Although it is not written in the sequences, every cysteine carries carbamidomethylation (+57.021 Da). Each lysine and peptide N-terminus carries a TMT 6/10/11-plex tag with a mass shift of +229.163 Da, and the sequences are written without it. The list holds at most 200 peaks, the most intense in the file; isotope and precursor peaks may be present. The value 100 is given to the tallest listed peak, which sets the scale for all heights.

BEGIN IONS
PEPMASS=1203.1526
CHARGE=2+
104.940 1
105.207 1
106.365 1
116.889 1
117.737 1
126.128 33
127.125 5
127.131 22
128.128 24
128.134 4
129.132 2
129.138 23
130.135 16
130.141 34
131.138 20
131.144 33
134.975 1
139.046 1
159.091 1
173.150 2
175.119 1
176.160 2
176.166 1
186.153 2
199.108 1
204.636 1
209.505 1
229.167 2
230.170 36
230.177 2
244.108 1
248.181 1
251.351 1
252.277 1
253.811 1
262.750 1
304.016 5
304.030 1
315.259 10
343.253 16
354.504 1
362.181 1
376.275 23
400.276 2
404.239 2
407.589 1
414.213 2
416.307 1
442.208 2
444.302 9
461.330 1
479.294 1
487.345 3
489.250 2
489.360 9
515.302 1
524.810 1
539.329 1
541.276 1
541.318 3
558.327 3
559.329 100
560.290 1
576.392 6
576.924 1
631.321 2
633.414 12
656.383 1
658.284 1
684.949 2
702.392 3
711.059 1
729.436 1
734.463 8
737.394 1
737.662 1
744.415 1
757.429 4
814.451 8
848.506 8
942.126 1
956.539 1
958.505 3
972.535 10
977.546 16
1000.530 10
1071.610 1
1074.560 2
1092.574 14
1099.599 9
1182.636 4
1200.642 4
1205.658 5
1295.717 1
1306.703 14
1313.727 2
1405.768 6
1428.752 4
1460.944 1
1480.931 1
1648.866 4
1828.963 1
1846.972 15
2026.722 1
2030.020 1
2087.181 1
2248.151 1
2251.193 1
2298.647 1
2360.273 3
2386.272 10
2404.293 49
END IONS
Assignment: LTDPTGWVTIDENTGSIK [confident]
Chemical formula: C101[13C]8H175N23[15N]2O35
Calculated mass: 2404.2892 Da
Precursor mass error: +0.6 ppm
Matched intensity: 81%
Taxon: Homo sapiens
Measured neutral mass: 2404.291 Da
What each peak is: y1+ at 376.28; y2+ at 489.36; y3+ at 576.39; y4+ at 633.41; y5+ at 734.46; y6+ at 848.51; y7+ at 977.55; y8+ at 1092.57; y9+ at 1205.66; y10+ at 1306.70; y11+ at 1405.77; y13+ at 1648.87; y15+ at 1846.97; b1+ at 343.25; b2+ at 444.30; b3+ at 559.33; b4+ at 656.38; b5+ at 757.43; b6+ at 814.45; b7+ at 1000.53; b8+ at 1099.60; b9+ at 1200.64; b10+ at 1313.73; b11+ at 1428.75; b17+ at 2030.02; y8-H2O+ at 1074.56; y15-H2O+ at 1828.96; b3-H2O+ at 541.32; b9-H2O+ at 1182.64; b10-H2O+ at 1295.72; a1+ at 315.26; a2+ at 416.31; a5+ at 729.44; a7+ at 972.54; a8+ at 1071.61; internal PT at 199.11; internal GW at 244.11; internal PTGW at 442.21; internal PTGWV at 541.28; Imm-W at 159.09; tag ion at 230.17; tag reporter at 126.13; tag reporter at 127.13; tag reporter at 127.13; tag reporter at 128.13; tag reporter at 128.13; tag reporter at 129.13; tag reporter at 129.14; tag reporter at 130.14; tag reporter at 130.14; tag reporter at 131.14; tag reporter at 131.14

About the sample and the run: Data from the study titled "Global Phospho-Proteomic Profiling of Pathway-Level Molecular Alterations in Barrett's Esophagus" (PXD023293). Species of origin: Homo sapiens. The sample: material: esophageal biopsy; multiplexed: Barrett's esophagus, paired adjacent normal and non-Barrett's control biopsies. The protein sample was treated with trypsin for digestion. The peptides were measured on Q Exactive HF-X. Note that fragments of known charge are reported as if singly charged.